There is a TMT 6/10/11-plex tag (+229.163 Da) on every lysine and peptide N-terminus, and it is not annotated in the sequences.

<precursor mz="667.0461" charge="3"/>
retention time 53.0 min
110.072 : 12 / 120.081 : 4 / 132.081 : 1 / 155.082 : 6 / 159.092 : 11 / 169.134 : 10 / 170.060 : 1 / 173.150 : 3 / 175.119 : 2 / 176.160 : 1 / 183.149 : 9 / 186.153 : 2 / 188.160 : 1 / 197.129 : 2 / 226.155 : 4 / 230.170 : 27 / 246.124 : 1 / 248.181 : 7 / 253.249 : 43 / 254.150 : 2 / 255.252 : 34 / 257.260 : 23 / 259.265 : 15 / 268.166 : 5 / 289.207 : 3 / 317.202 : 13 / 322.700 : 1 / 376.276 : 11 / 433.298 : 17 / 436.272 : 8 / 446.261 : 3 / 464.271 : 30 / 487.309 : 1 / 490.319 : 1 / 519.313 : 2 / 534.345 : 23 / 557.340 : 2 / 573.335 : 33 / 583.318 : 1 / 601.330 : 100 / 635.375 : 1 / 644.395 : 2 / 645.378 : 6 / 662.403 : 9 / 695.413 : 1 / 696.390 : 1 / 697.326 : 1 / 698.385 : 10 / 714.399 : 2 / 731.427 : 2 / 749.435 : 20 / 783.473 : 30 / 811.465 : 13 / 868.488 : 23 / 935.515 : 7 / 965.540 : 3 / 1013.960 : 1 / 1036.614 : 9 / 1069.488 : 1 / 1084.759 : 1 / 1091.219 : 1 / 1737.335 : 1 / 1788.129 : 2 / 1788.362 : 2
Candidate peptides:
* SFHPLGPVWSQTGK, secure
PTMs: only the fixed ones | Precursor mass error: +3.6 ppm | Matched intensity: 72% | Backbone bonds with an ion: 13 of 13 | Species: Pisum sativum
Fragment annotation:
110.072 : 12 (Imm-H) / 120.081 : 4 (Imm-F) / 132.081 : 1 (none) / 155.082 : 6 (internal GP) / 159.092 : 11 (Imm-W) / 169.134 : 10 (internal PV-CO) / 170.060 : 1 (none) / 173.150 : 3 (none) / 175.119 : 2 (none) / 176.160 : 1 (none) / 183.149 : 9 (none) / 186.153 : 2 (none) / 188.160 : 1 (none) / 197.129 : 2 (internal PV) / 226.155 : 4 (none) / 230.170 : 27 (cleaved tag) / 246.124 : 1 (none) / 248.181 : 7 (none) / 253.249 : 43 (none) / 254.150 : 2 (internal GPV) / 255.252 : 34 (none) / 257.260 : 23 (none) / 259.265 : 15 (none) / 268.166 : 5 (internal PLG) / 289.207 : 3 (a1) / 317.202 : 13 (b1) / 322.700 : 1 (y4-H2O++) / 376.276 : 11 (y1) / 433.298 : 17 (y2) / 436.272 : 8 (a2) / 446.261 : 3 (b2-H2O) / 464.271 : 30 (b2) / 487.309 : 1 (none) / 490.319 : 1 (none) / 519.313 : 2 (none) / 534.345 : 23 (y3) / 557.340 : 2 (none) / 573.335 : 33 (a3) / 583.318 : 1 (b3-H2O) / 601.330 : 100 (b3) / 635.375 : 1 (none) / 644.395 : 2 (y4-H2O) / 645.378 : 6 (y4-NH3) / 662.403 : 9 (y4) / 695.413 : 1 (none) / 696.390 : 1 (none) / 697.326 : 1 (none) / 698.385 : 10 (b4) / 714.399 : 2 (none) / 731.427 : 2 (y5-H2O) / 749.435 : 20 (y5) / 783.473 : 30 (a5) / 811.465 : 13 (b5) / 868.488 : 23 (b6) / 935.515 : 7 (y6) / 965.540 : 3 (b7) / 1013.960 : 1 (none) / 1036.614 : 9 (none) / 1069.488 : 1 (none) / 1084.759 : 1 (none) / 1091.219 : 1 (none) / 1737.335 : 1 (none) / 1788.129 : 2 (none) / 1788.362 : 2 (none)

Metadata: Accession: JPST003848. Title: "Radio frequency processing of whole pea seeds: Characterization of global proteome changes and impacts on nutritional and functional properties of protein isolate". The origin of the sample is Lathyrus oleraceus subsp. oleraceus. Sample conditions: material: seed protein isolate. For digestion, trypsin was used. Recorded on Q Exactive.